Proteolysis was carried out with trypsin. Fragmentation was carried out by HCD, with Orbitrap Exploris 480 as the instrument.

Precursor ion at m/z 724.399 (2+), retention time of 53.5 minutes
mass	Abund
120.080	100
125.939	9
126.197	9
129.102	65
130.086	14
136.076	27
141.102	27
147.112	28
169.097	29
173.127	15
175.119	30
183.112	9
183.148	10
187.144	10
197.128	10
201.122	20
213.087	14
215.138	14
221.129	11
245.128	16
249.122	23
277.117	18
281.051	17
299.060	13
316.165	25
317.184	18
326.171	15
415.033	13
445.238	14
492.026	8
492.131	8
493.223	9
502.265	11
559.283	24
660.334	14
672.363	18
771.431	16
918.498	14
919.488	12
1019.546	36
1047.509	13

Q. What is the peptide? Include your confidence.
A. APFITFVLGGPGSGK (confident)

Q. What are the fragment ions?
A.
120.08 imm. F
129.10 y1-H2O
130.09 y1-NH3
141.10 a2
147.11 y1
169.10 b2
187.14 int(IT-CO)
197.13 int(IT-H2O)
215.14 int(IT)
221.13 int(TF-CO)
245.13 int(PF)
249.12 int(TF)
316.17 b3
445.24 y5
502.27 y6
559.28 y7
672.36 y8
771.43 y9
918.50 y10
1019.55 y11

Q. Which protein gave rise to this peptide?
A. Probable UMP-CMP kinase 2 (UMK2, Q6NMK6), residues 52 to 66; the same sequence is also encoded elsewhere (other genes: 3).